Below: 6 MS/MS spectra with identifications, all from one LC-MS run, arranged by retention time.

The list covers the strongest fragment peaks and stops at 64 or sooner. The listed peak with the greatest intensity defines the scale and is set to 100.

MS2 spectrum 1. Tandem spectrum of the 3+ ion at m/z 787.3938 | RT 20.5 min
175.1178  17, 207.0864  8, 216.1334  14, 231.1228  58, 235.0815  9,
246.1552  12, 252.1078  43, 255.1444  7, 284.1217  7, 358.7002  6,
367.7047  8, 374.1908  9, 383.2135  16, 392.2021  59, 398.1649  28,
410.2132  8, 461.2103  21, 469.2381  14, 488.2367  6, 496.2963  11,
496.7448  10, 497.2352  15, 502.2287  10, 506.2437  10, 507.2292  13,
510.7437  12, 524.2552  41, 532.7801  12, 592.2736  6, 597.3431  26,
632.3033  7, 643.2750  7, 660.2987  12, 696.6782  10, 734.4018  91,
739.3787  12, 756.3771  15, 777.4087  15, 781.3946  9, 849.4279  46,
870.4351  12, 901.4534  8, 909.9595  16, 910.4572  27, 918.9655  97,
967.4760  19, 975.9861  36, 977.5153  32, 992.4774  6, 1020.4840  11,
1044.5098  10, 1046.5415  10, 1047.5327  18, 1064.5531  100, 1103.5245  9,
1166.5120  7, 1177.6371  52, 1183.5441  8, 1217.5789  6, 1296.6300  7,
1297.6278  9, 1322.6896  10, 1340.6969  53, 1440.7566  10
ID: GSKHNPGENVYISKDHTLHAR
Conf.: near certain, 99%
Error: -7.9 ppm
Share of listed intensity explained: 87%
Cleavages seen: 18 of 20
Annotation: y1 at 175.1178 | y2 at 246.1552 | y3 at 383.2135 | y4 at 496.2963 | y5 at 597.3431 | y6 at 734.4018 | y6(2+) at 367.7047 | y7 at 849.4279 | y8 at 977.5153 | y9 at 1064.5531 | y9(2+) at 532.7801 | y10 at 1177.6371 | y11 at 1340.6969 | y13(2+) at 777.4087 | y15(2+) at 870.4351 | y16(2+) at 918.9655 | y17(2+) at 975.9861 | y18(2+) at 1044.5098 | y18(3+) at 696.6782 | y19(3+) at 739.3787 | b4 at 410.2132 | b5 at 524.2552 | b9(2+) at 461.2103 | b10 at 1020.4840 | b10(2+) at 510.7437 | b11 at 1183.5441 | b11(2+) at 592.2736 | b12 at 1296.6300 | b14(2+) at 756.3771 | y6-18(2+) at 358.7002 | y9-18 at 1046.5415 | y9-17 at 1047.5327 | y11-18 at 1322.6896 | y16-18(2+) at 909.9595 | y16-17(2+) at 910.4572 | y17-17(2+) at 967.4760 | b3-18 at 255.1444 | b4-18 at 392.2021 | b5-18 at 506.2437 | b5-17 at 507.2292 | b10-17(2+) at 502.2287 | b11-17 at 1166.5120 | precursor-18(3+) at 781.3946 | internal SK at 216.1334 | internal HN at 252.1078 | internal PGE at 284.1217 | internal NPGE at 398.1649 | internal PGENV at 497.2352 | internal PGENVY at 660.2987 | b12 isotope at 1297.6278

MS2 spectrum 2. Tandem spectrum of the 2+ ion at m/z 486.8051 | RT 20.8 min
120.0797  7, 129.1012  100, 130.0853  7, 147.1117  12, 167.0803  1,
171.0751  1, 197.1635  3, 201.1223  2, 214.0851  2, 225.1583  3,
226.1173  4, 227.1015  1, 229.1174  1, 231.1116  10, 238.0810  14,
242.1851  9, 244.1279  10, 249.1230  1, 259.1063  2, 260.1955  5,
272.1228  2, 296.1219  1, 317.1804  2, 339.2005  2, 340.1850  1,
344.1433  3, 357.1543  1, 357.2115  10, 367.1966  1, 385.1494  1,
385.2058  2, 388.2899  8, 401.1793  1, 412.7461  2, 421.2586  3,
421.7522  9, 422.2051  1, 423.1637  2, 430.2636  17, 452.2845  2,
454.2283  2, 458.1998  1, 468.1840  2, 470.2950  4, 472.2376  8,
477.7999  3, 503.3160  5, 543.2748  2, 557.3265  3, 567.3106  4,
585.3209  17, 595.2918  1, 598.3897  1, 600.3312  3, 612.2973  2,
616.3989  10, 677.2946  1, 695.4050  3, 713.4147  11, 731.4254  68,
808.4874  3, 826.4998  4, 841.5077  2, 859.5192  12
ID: LKDLDKIK
Conf.: near certain, 99%
Error: -6.0 ppm
Share of listed intensity explained: 82%
Cleavages seen: 7 of 7
Annotation: y1 at 147.1117 | y2 at 260.1955 | y3 at 388.2899 | y4 at 503.3160 | y5 at 616.3989 | y6 at 731.4254 | y7 at 859.5192 | y7(2+) at 430.2636 | b2 at 242.1851 | b3 at 357.2115 | b4 at 470.2950 | b5 at 585.3209 | b6 at 713.4147 | b7 at 826.4998 | y1-18 at 129.1012 | y1-17 at 130.0853 | y5-18 at 598.3897 | y7-18 at 841.5077 | y7-18(2+) at 421.2586 | y7-17(2+) at 421.7522 | b2-17 at 225.1583 | b3-18 at 339.2005 | b3-17 at 340.1850 | b4-18 at 452.2845 | b5-18 at 567.3106 | b6-18 at 695.4050 | b7-18 at 808.4874 | a5 at 557.3265 | precursor-18(2+) at 477.7999 | internal DL-28 at 201.1223 | internal DL at 229.1174 | internal KD at 244.1279 | internal DLD at 344.1433 | internal KDLD at 472.2376

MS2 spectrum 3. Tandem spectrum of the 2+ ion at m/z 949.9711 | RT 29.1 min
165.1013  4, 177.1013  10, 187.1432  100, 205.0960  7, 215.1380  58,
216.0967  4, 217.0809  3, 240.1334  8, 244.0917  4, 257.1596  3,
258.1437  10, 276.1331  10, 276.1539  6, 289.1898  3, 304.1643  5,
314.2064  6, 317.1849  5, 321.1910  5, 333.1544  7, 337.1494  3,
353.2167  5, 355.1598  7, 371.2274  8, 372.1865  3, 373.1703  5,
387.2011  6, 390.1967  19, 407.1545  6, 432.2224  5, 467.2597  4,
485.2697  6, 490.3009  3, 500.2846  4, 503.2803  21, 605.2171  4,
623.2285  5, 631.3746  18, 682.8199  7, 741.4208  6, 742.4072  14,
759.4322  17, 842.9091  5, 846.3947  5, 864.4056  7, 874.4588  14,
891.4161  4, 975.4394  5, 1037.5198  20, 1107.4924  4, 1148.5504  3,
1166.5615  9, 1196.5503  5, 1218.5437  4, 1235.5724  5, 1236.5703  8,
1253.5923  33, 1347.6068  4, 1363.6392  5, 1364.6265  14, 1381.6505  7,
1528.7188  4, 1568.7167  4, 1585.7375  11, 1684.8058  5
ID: TIVGFQSEYDQKLNEK
Conf.: near certain, 99%
Error: -7.6 ppm
Share of listed intensity explained: 84%
Cleavages seen: 13 of 15
Annotation: y2 at 276.1539 | y3 at 390.1967 | y4 at 503.2803 | y5 at 631.3746 | y6 at 759.4322 | y7 at 874.4588 | y8 at 1037.5198 | y9 at 1166.5615 | y10 at 1253.5923 | y11 at 1381.6505 | y12 at 1528.7188 | y13 at 1585.7375 | y14 at 1684.8058 | y14(2+) at 842.9091 | b2 at 215.1380 | b3 at 314.2064 | b4 at 371.2274 | y2-18 at 258.1437 | y3-18 at 372.1865 | y3-17 at 373.1703 | y4-18 at 485.2697 | y6-18 at 741.4208 | y6-17 at 742.4072 | y9-18 at 1148.5504 | y10-17 at 1236.5703 | y11-18 at 1363.6392 | y11-17 at 1364.6265 | y11-17(2+) at 682.8199 | y13-17 at 1568.7167 | b4-18 at 353.2167 | b5-18 at 500.2846 | a2 at 187.1432 | internal GF-28 at 177.1013 | internal GF at 205.0960 | internal QS at 216.0967 | internal SE at 217.0809 | internal DQ at 244.0917 | internal QK at 257.1596 | internal FQ at 276.1331 | internal VGF at 304.1643 | internal GFQ at 333.1544 | internal YDQ at 407.1545 | internal VGFQ at 432.2224

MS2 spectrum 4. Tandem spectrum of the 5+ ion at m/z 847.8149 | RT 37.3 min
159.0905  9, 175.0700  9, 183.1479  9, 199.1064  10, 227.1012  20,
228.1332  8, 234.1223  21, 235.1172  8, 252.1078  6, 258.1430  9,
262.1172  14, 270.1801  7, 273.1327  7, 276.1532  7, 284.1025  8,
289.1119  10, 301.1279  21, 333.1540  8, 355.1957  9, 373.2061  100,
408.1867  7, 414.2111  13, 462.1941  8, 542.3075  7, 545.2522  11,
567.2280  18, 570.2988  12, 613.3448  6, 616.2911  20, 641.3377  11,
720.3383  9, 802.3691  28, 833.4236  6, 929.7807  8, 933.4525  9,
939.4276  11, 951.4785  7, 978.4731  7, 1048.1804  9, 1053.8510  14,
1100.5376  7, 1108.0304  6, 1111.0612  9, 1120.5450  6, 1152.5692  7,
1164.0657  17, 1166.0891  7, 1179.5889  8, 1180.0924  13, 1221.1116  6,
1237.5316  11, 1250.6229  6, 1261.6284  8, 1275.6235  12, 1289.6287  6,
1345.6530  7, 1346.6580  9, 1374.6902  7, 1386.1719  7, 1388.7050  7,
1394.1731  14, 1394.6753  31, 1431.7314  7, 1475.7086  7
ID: SSNFAGVIYHPLGNSNHIIWYRPETISEIHWAGDPEK
Conf.: very likely, 90%
Error: -6.6 ppm
Share of listed intensity explained: 41%
Cleavages seen: 10 of 36
Annotation: y2 at 276.1532 | y3 at 373.2061 | y5 at 545.2522 | y5(2+) at 273.1327 | y6 at 616.2911 | y7 at 802.3691 | y8 at 939.4276 | y19(2+) at 1164.0657 | y27(3+) at 1053.8510 | b2 at 175.0700 | b3 at 289.1119 | y2-18 at 258.1430 | y3-18 at 355.1957 | b26-17(2+) at 1475.7086 | internal AGV at 228.1332 | internal GVI at 270.1801 | internal NFA at 333.1540 | internal IYH at 414.2111 | Imm-W at 159.0905

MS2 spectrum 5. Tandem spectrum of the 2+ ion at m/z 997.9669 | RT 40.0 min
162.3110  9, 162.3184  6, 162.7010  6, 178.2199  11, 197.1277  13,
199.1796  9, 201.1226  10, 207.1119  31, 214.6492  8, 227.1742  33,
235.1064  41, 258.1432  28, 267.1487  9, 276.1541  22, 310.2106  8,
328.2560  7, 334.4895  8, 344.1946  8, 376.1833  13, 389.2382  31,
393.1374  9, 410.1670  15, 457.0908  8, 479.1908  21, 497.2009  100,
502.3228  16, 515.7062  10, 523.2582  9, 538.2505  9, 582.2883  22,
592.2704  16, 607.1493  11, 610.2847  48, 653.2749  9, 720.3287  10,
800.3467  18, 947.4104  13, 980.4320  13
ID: KSDVLYNDIFFDDFEK
Conf.: very likely, 90%
Error: -5.9 ppm
Share of listed intensity explained: 15%
Cleavages seen: 5 of 15
Annotation: y2 at 276.1541 | y4 at 538.2505 | y5 at 653.2749 | y6 at 800.3467 | y7 at 947.4104 | y2-18 at 258.1432

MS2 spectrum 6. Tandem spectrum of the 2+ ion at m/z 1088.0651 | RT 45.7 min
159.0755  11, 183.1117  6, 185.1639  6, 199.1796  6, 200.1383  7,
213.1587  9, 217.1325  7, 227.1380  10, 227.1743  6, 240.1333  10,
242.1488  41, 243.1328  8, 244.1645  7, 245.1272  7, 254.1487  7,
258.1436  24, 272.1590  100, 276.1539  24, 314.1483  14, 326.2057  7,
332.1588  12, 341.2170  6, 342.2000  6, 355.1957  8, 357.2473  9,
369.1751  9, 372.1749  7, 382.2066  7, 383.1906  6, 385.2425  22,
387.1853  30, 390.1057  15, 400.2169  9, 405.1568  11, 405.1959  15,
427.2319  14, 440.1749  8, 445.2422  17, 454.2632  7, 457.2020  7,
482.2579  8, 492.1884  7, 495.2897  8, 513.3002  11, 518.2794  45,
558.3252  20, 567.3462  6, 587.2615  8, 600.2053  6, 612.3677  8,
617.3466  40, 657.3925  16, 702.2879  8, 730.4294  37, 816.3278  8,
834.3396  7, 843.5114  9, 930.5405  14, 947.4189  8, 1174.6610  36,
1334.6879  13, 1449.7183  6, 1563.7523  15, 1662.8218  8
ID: TGILQVNDC[Carbamidomethyl]PFSIIVLEEK
Conf.: near certain, 99%
Error: -6.3 ppm
Share of listed intensity explained: 81%
Cleavages seen: 15 of 18
Annotation: y2 at 276.1539 | y3 at 405.1959 | y4 at 518.2794 | y5 at 617.3466 | y6 at 730.4294 | y7 at 843.5114 | y8 at 930.5405 | y10 at 1174.6610 | y11 at 1334.6879 | y12 at 1449.7183 | y13 at 1563.7523 | y14 at 1662.8218 | b2 at 159.0755 | b3 at 272.1590 | b4 at 385.2425 | b5 at 513.3002 | b6 at 612.3677 | y2-18 at 258.1436 | y3-18 at 387.1853 | b3-18 at 254.1487 | b5-18 at 495.2897 | a3 at 244.1645 | a4 at 357.2473 | internal IV-28 at 185.1639 | internal IL-28 at 199.1796 | internal IV at 213.1587 | internal PF-28 at 217.1325 | internal IL at 227.1743 | internal LQ at 242.1488 | internal LE at 243.1328 | internal PF at 245.1272 | internal PFS-18 at 314.1483 | internal PFS at 332.1588 | internal LQV at 341.2170 | internal VLE at 342.2000 | internal LEE at 372.1749 | internal NDC[Carbamidomethyl] at 390.1057 | internal C[Carbamidomethyl]PF at 405.1568 | internal PFSI at 445.2422 | internal QVND at 457.2020 | internal C[Carbamidomethyl]PFS at 492.1884 | internal PFSII at 558.3252 | internal PFSIIV at 657.3925

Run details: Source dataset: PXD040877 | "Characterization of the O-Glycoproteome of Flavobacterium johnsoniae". Taxon: Flavobacterium johnsoniae UW101. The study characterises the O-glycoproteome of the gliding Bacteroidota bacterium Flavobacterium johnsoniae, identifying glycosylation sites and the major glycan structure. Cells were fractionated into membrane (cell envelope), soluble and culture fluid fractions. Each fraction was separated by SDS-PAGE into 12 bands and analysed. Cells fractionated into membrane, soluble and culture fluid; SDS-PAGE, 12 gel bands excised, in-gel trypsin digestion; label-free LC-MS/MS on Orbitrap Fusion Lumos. Experimental condition: strain: UW101; material: soluble fraction; extract: SDS-PAGE gel bands, trypsin digest. Digestion was done with trypsin. The instrument used was Orbitrap Fusion Lumos.